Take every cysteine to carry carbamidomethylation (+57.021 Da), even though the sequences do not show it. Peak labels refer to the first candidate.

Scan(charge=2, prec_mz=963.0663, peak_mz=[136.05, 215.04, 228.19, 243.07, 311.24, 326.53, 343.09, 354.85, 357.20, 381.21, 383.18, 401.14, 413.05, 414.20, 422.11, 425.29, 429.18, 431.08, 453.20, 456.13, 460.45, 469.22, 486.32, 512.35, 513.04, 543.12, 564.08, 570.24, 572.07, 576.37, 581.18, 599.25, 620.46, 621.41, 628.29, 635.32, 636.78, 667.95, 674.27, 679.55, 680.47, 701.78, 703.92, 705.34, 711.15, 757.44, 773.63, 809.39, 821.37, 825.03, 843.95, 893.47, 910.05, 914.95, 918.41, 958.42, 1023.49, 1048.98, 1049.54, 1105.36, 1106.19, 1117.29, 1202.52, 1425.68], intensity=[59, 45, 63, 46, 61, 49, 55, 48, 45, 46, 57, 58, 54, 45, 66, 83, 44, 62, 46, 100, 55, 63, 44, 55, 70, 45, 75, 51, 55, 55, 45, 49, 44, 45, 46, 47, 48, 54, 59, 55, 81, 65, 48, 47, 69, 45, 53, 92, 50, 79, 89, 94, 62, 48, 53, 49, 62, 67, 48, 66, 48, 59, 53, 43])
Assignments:
228.19,b2
1023.49,b9
Potential peptides:
* ARPIVMEILQSTINVIK [0.75]
* other [0.25]

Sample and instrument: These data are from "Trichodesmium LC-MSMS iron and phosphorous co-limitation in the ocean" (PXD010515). In terms of species, the sample is from Trichodesmium erythraeum IMS101. Experimental condition: strain: IMS101. The proteins had been digested by trypsin. Note that the instrument was Orbitrap Fusion. Fragment tolerance: 0.5 m/z.